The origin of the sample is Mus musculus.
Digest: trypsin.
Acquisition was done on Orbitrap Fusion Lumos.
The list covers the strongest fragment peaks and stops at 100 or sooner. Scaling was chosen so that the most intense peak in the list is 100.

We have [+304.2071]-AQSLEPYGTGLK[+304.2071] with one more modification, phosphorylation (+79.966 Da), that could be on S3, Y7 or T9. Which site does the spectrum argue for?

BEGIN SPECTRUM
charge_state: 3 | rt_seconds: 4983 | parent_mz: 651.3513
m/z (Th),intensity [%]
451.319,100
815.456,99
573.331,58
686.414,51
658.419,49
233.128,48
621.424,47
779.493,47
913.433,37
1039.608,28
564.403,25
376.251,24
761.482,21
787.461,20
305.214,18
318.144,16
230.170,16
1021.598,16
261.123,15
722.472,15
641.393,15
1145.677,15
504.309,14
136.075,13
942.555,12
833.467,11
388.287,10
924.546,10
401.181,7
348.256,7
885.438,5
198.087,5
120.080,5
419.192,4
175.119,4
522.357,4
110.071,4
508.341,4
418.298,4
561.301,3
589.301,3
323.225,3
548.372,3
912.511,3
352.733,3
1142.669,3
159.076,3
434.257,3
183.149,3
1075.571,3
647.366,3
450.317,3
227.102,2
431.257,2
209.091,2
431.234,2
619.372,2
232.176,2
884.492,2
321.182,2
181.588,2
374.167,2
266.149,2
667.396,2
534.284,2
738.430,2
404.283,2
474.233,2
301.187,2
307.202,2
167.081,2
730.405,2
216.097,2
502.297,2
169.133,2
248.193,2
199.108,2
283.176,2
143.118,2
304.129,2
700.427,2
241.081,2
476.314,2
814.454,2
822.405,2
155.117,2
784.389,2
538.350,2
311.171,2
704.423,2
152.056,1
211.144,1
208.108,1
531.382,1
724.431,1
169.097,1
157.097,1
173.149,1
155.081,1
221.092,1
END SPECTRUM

Modified at S3: [+304.2071]-AQS[+79.9663]LEPYGTGLK[+304.2071]. Supporting ion data: b5 at 913.433, y6 at 942.555 and y7 at 1039.608. Fit: S3, not Y7. Ion evidence (y5 at 779.493, b5 at 913.433 and y7 at 1039.608) fits S3, not T9.

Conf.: 99%
Peak identities: 451.319 is y1, 815.456 is b5-H3PO4, 573.331 is b3-H3PO4, 686.414 is b4-H3PO4, 233.128 is internal PY-CO, 621.424 is y3, 779.493 is y5, 913.433 is b5, 1039.608 is y7, 564.403 is y2, 376.251 is b1, 761.482 is y5-H2O, 305.214 is cleaved tag, 318.144 is internal PYG, 1021.598 is y7-H2O, 261.123 is internal PY, 722.472 is y4, 504.309 is b2, 136.075 is Imm-Y, 942.555 is y6, 924.546 is y6-H2O, 348.256 is a1, 885.438 is a5, 198.087 is internal GTG-H2O, 419.192 is internal PYGT, 589.301 is internal PYGTGL, 912.511 is b6-H3PO4, 352.733 is y4-H2O++, 159.076 is internal GT, 1075.571 is b7-H3PO4, 227.102 is internal EP, 209.091 is internal EP-H2O, 216.097 is internal GTG, 199.108 is internal EP-CO, 476.314 is a2, 784.389 is b4, 221.092 is internal YG